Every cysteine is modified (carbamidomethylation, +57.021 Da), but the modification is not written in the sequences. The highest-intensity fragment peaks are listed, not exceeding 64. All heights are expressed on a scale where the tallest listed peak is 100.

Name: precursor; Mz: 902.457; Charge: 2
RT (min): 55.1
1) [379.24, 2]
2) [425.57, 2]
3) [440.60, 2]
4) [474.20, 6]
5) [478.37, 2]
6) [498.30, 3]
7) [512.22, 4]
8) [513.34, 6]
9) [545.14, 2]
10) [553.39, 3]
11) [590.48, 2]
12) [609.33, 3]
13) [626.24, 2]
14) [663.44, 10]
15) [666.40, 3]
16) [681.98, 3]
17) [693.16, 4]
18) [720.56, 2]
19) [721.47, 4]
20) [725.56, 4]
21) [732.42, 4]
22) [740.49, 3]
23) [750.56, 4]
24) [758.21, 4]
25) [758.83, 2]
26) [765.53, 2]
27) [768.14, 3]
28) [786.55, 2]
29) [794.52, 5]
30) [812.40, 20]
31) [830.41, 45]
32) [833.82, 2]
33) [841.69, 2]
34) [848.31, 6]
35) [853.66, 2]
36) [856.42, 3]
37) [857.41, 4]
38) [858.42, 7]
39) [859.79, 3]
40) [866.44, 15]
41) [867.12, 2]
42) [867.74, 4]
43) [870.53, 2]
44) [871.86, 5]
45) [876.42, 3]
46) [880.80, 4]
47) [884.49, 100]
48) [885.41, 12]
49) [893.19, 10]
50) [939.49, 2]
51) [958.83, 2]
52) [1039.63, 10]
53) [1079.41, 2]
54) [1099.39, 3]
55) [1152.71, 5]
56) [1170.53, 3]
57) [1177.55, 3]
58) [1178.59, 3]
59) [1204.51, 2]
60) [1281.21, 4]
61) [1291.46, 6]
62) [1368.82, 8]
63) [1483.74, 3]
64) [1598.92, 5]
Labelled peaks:
513.34  y4
725.56  y6 +VI
853.66  y7 +Q
1039.63  y9 +EG
1152.71  y10 +L
1368.82  y12 +SE
1483.74  y13 +D
1598.92  y14 +D
867.12  y15(2+) +K[+6.0201]
765.53  b7
1178.59  b11
609.33  y5-NH3
876.42  b8-H2O
866.44  a8
893.19  parent-H2O(2+)
Match: AK[+6.0201]DDSELEGQVISCLK[+6.0201]
Probability: 90%
Chemical formula: C62[13C]12H126N20O29S | Calculated mass: 1802.9123 Da | Share of listed intensity explained: 20% | Backbone bonds with an ion: 10 of 15 | Protein's organism: Mus musculus | Order not fixed by the main ion series: S5-E6, E8-G9, S13-K16

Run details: The sample was prepared from Mus musculus. Sample details: strain: TtT/GF; material: cultured cells; silac mix: vehicle (light) and SB431542 TGFβ receptor I inhibitor (heavy); fraction: fraction 3. Peptides were produced with trypsin as the protease. Which instrument? LTQ Orbitrap. Expect fragment mass errors of up to 0.5 m/z.